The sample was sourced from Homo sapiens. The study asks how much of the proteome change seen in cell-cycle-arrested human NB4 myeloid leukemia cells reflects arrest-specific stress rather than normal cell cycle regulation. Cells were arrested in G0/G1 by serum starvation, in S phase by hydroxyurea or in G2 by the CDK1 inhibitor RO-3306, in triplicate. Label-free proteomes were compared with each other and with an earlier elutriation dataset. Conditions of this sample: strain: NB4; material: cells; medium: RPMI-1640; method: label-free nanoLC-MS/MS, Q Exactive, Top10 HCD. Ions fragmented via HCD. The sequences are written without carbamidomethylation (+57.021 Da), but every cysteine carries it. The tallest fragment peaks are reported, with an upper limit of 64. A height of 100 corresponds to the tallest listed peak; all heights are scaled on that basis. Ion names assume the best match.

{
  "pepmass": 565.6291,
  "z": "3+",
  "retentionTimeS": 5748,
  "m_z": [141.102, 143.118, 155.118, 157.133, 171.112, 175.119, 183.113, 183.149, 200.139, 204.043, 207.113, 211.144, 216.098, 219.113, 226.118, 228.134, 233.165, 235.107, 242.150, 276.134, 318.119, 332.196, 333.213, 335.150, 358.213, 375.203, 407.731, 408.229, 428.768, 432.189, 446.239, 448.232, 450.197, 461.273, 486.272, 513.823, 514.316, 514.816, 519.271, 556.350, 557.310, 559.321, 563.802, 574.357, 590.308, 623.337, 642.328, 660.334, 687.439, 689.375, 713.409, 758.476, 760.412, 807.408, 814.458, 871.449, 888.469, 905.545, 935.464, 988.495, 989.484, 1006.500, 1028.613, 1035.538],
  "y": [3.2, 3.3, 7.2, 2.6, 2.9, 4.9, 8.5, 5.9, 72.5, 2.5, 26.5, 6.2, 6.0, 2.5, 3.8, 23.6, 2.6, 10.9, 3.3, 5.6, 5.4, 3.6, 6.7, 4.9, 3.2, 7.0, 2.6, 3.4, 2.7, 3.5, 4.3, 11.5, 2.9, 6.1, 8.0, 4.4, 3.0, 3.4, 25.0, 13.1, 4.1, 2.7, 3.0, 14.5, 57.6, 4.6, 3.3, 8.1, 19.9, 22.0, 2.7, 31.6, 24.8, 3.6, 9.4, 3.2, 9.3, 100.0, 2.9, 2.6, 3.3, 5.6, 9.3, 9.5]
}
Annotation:
175.12,y1
335.15,y2
448.23,y3
519.27,y4
590.31,y5
689.38,y6
760.41,y7
888.47,y8
1035.54,y9
623.34,y11++
235.11,b2
450.20,b4
660.33,b6
807.41,b7
935.46,b8
1006.50,b9
318.12,y2-NH3
871.45,y8-NH3
432.19,b4-H2O
642.33,b6-H2O
988.50,b9-H2O
989.48,b9-NH3
207.11,a2
242.15,int AVA
358.21,int PLF
446.24,int FQAV
486.27,int QPLF
557.31,int PLFQA
Best candidate: SFSQPLFQAVAAICR, probability 0.99
Calculated monoisotopic mass: 1693.8610 Da | Error: +2.6 ppm | Source protein: Fermitin family homolog 3 (FERMT3, Q86UX7)